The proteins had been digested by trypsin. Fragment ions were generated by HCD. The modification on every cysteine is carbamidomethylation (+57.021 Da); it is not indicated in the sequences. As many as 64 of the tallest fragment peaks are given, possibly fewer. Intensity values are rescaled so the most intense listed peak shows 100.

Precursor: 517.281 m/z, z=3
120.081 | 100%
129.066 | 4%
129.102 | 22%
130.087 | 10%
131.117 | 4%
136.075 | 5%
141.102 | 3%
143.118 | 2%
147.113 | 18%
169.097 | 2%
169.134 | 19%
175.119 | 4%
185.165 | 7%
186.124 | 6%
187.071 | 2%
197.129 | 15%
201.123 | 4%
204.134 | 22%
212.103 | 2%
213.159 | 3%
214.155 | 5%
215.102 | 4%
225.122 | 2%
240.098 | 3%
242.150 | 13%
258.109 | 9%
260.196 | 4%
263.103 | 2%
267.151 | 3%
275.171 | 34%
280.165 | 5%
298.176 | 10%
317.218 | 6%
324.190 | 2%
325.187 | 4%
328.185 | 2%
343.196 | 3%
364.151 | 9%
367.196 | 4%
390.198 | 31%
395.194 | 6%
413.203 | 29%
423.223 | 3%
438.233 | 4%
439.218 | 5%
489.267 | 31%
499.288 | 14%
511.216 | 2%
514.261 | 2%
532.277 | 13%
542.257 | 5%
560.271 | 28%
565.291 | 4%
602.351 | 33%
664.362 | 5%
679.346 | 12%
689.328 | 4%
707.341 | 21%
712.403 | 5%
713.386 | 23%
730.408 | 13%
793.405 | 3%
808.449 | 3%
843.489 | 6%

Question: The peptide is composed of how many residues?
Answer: Residues: 14.

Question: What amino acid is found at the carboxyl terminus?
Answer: Lysine, i.e. K.

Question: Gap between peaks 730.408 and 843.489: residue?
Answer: The match is leucine or isoleucine (L/I): gap 113.081, residue mass 113.084.

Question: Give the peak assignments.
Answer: 147.113 (y1 +K), 204.134 (y2 +G), 275.171 (y3 +A), 390.198 (y4 +D), 489.267 (y5 +V), 602.351 (y6 +L), 730.408 (y7 +Q), 843.489 (y8 +L), 197.129 (b2 +PV), 298.176 (b3 +T), 413.203 (b4 +D), 560.271 (b5 +F), 707.341 (b6 +F), 129.102 (y1-H2O), 130.087 (y1-NH3), 186.124 (y2-H2O), 712.403 (y7-H2O), 713.386 (y7-NH3), 280.165 (b3-H2O), 395.194 (b4-H2O), 542.257 (b5-H2O), 689.328 (b6-H2O), 169.134 (a2), 532.277 (a5), 679.346 (a6), 129.066 (int AG), 185.165 (int LV-CO), 187.071 (int DA), 201.123 (int VT), 213.159 (int LV), 214.155 (int LQ-CO), 215.102 (int VD), 242.150 (int LQ), 263.103 (int DF), 328.185 (int LVD), 364.151 (int TDF), 511.216 (int TDFF), 120.081 (Imm-F)

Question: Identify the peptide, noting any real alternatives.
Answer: PVTDFFLQLVDAGK 0.99